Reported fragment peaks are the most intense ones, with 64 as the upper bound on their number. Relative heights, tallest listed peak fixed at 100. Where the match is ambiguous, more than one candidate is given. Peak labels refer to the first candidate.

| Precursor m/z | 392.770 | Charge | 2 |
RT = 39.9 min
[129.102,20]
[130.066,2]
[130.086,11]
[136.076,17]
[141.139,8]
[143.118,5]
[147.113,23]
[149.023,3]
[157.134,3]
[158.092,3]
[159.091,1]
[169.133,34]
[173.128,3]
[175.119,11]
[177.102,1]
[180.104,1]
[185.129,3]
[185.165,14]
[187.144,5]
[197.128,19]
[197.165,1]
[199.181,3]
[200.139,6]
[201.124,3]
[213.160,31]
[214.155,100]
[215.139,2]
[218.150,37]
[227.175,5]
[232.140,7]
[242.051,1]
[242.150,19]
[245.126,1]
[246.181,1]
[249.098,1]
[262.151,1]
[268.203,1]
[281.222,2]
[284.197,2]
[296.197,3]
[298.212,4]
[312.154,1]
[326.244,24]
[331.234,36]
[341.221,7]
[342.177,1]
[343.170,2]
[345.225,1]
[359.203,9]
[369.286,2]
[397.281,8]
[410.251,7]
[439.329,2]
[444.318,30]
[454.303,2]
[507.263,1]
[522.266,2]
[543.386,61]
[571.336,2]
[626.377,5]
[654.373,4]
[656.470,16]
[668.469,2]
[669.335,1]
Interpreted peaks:
147.113 y1
218.150 y2
331.234 y3
213.160 b2
326.244 b3
454.303 b4
129.102 y1-H2O
130.086 y1-NH3
200.139 y2-H2O
201.124 y2-NH3
185.165 a2
341.221 VLQ internal
Candidate peptides:
1. IVLQLAK - low

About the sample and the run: This sample is of Homo sapiens origin. Protease used: trypsin. Acquisition: HCD on Q Exactive.